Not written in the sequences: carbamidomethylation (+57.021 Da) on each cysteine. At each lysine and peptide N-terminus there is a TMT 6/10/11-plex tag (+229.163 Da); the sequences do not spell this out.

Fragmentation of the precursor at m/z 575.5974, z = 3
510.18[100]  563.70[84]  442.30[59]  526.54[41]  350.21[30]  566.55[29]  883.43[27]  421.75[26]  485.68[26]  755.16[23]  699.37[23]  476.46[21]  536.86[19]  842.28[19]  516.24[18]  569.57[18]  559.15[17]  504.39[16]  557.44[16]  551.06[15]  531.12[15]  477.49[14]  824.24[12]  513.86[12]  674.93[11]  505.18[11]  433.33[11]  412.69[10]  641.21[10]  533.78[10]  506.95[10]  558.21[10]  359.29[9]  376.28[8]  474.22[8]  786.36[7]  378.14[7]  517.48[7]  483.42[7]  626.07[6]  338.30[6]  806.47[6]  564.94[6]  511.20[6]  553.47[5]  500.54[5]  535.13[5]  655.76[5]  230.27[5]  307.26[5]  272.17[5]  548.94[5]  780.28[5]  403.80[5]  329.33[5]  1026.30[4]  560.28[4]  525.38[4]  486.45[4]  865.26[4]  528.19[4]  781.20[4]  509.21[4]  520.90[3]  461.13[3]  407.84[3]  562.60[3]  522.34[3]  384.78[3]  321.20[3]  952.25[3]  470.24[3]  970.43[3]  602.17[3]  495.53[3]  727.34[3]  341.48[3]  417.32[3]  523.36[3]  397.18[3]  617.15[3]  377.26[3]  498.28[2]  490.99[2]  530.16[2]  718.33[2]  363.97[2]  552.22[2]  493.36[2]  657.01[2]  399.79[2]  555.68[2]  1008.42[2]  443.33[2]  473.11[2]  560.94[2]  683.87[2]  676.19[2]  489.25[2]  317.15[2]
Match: S(ph)PFNSPSPQDSPR [probable]
Chemical formula: C68[13C]4H111N19[15N]O27P | Theoretical neutral mass: 1723.7770 Da | Matched intensity: 32% | Cleavages seen: 10 of 12 | Species: Homo sapiens | Residues whose order the peaks leave open: P2-F3, P12-R13
Ion assignments: 272.17 = y2 | 359.29 = y3 | 474.22 = y4 | 602.17 = y5 | 699.37 = y6 | 350.21 = y6 2+ | 786.36 = y7 | 883.43 = y8 | 442.30 = y8 2+ | 970.43 = y9 | 485.68 = y9 2+ | 397.18 = b1 | 641.21 = b3 | 755.16 = b4 | 842.28 = b5 | 513.86 = b7 2+ | 433.33 = y8-H2O 2+ | 533.78 = y10-H2O 2+ | 824.24 = b5-H2O | 674.93 = b10-H2O 2+ | 569.57 = parent-H2O 3+

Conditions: Sample from Homo sapiens. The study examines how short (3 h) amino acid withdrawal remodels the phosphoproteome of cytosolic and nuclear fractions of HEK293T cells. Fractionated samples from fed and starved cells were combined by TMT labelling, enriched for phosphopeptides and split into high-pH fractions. Conditions of this sample: strain: HEK293T; material: cells; extract: phosphopeptide enrichment (Fe-NTA); fraction: 4. Protease: trypsin. The measurements used Orbitrap Fusion Lumos as the mass spectrometer and CID for fragmentation. Fragment m/z values are accurate only to about 0.5.